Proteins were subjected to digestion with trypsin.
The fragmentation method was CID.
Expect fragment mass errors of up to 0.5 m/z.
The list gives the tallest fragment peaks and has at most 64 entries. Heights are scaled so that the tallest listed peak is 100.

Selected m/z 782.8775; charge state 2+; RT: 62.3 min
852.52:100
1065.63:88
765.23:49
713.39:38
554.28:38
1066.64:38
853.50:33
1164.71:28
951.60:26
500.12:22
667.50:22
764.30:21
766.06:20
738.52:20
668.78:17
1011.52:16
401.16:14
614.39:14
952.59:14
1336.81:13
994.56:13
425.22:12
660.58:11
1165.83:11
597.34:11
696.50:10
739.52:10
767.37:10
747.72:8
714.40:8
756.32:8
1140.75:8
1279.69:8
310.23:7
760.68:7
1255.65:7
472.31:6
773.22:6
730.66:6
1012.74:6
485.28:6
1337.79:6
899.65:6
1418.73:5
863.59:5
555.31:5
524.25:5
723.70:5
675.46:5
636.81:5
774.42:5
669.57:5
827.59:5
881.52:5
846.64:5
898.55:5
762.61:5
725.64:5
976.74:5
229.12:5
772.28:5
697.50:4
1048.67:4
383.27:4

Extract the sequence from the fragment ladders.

Given a precursor m/z of 782.8775 and a charge of 2+, the neutral mass equals 1563.740 Da.

Reading the y ions from the C-terminus, with water plus a proton (19.018) as the start:
y2 310.23: +291.21 = a gap, perhaps K/Q + Y
y3 425.22: +114.99 = D
y4 554.28: +129.06 = E
y5 667.50: +113.22 = L/I
y6 738.52: +71.02 = A
y7 852.52: +114.00 = N
y8 951.60: +99.08 = V
y9 1065.63: +114.03 = N
y10 1164.71: +99.08 = V
y11 1279.69: +114.98 = D
y12 1336.81: +57.12 = G
Mass difference, last y ion to MH+: 227.94 = a gap, perhaps D + L/I, or E + V, or M + P, or N + N

The b series goes from the N-terminus, and its starting value is a proton (1.007):
b2 229.12: +228.11 = a gap, perhaps D + L/I, or E + V, or M + P, or N + N
b4 401.16: +172.04 = a gap, perhaps A + T, or D + G
b5 500.12: +98.96 = V
b6 614.39: +114.27 = N
b7 713.39: +99.00 = V
b8 827.59: +114.20 = N
b9 898.55: +70.96 = A
b10 1011.52: +112.97 = L/I
b11 1140.75: +129.23 = E
b12 1255.65: +114.90 = D
b13 1418.73: +163.08 = Y
(MH+ - H2O) less the final b ion: 128.01 = K/Q

Combined: <228.11>GDVNVNALEDY(K/Q). These steps give only the mass of each gap. Each L may be isoleucine.

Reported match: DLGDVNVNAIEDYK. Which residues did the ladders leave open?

228.11 = DL (calculated 228.111)
Calculated mass 1563.742 Da; observed 1563.740 Da.

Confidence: secure
Assigned peaks: 310.23 y2 +YK; 425.22 y3 +D; 554.28 y4 +E; 667.50 y5 +I; 738.52 y6 +A; 852.52 y7 +N; 951.60 y8 +V; 1065.63 y9 +N; 1164.71 y10 +V; 1279.69 y11 +D; 1336.81 y12 +G; 668.78 y12++; 725.64 y13++ +L; 229.12 b2 +DL; 401.16 b4 +GD; 500.12 b5 +V; 614.39 b6 +N; 713.39 b7 +V; 827.59 b8 +N; 898.55 b9 +A; 1011.52 b10 +I; 1140.75 b11 +E; 1255.65 b12 +D; 1418.73 b13 +Y; 1048.67 y9-NH3; 383.27 b4-H2O; 597.34 b6-NH3; 696.50 b7-NH3; 881.52 b9-NH3; 994.56 b10-NH3; 472.31 a5; 555.31 y4 isotope; 697.50 b7-NH3 isotope; 714.40 b7 isotope; 739.52 y6 isotope; 853.50 y7 isotope; 952.59 y8 isotope; 1066.64 y9 isotope; 1165.83 y10 isotope; 1337.79 y12 isotope